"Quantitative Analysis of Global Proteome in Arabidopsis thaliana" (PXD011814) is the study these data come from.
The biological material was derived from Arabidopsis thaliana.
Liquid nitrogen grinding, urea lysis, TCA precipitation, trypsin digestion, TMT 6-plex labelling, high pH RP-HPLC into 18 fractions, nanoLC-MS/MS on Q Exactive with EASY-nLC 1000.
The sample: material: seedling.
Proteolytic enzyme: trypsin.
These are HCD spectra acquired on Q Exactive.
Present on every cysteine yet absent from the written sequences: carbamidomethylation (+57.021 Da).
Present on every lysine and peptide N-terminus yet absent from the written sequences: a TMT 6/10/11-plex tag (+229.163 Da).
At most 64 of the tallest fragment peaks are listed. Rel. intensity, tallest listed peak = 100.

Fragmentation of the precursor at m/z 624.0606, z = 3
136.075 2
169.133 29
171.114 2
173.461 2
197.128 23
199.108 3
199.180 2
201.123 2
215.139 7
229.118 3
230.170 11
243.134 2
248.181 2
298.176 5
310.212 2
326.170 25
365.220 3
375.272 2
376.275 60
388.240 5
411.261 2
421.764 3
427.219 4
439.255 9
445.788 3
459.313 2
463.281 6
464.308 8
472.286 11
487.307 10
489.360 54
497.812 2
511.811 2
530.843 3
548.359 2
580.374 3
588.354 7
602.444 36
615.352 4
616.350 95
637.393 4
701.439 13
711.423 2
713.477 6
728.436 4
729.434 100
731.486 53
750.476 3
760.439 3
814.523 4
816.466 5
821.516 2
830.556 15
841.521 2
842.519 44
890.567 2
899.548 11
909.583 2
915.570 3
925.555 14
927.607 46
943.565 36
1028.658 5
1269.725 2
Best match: GTVEIITPVELIK
Probability: 0.99
Modifications: only the fixed ones
Molecular formula: C81[13C]8H154N16[15N]2O24
Precursor error: +0.4 ppm
Cleavages seen: 11 of 12
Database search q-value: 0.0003
Residues whose order the peaks leave open: G1-T2
Peak identities: 169.13 int PV-CO; 171.11 int TP-CO; 197.13 int PV; 199.11 int TP; 201.12 int TV; 215.14 int IT; 229.12 int VE; 230.17 tag ion; 243.13 int EI; 298.18 int TPV; 326.17 int PVE; 376.28 y1; 388.24 b2; 411.26 int ITPV; 427.22 int TPVE; 439.26 int PVEL; 459.31 a3; 464.31 y6²⁺; 487.31 b3; 489.36 y2; 588.35 a4; 602.44 y3; 616.35 b4; 701.44 a5; 711.42 b5-H2O; 713.48 y4-H2O; 729.43 b5; 731.49 y4; 814.52 a6; 830.56 y5; 842.52 b6; 915.57 a7; 925.56 b7-H2O; 927.61 y6; 943.57 b7; 1028.66 y7